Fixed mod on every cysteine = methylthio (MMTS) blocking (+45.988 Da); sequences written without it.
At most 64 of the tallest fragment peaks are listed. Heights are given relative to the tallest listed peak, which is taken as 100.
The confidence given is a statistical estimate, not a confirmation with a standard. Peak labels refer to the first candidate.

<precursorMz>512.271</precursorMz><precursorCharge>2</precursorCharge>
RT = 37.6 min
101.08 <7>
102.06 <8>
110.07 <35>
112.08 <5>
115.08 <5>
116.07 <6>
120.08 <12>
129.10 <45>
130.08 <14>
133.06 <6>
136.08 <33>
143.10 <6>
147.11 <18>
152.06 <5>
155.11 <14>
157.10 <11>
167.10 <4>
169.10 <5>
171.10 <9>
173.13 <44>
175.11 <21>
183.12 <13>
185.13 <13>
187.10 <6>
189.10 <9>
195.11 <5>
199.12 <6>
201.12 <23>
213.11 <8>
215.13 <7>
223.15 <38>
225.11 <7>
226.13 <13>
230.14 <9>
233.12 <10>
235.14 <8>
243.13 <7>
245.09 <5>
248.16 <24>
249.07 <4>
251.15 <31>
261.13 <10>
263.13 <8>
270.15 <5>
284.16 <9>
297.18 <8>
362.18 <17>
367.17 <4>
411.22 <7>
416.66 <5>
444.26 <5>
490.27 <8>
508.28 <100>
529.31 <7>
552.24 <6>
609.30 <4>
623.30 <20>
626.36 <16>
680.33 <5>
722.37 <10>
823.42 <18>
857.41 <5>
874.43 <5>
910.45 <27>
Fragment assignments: 129.10 is y1-H2O | 136.08 is Imm-Y | 173.13 is a2 | 201.12 is b2 | 248.16 is y2 | 284.16 is b3-H2O | 411.22 is y3 | 490.27 is y4-H2O | 508.28 is y4 | 623.30 is y5 | 722.37 is y6 | 823.42 is y7 | 910.45 is y8
Possible identities:
  ISTVDPYTK | 0.99
Mods: none
Molecular formula: C46H74N10O16
Theoretical neutral mass: 1022.5284 Da
Backbone bonds with an ion: 7 of 8
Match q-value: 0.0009
Measured neutral mass: 1022.527 Da

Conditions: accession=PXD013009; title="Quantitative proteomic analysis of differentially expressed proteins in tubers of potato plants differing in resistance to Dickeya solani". This sample is of Solanum tuberosum origin. Sample conditions: material: tuber tissue. The protein sample was treated with trypsin for digestion. Note that the instrument was Q Exactive.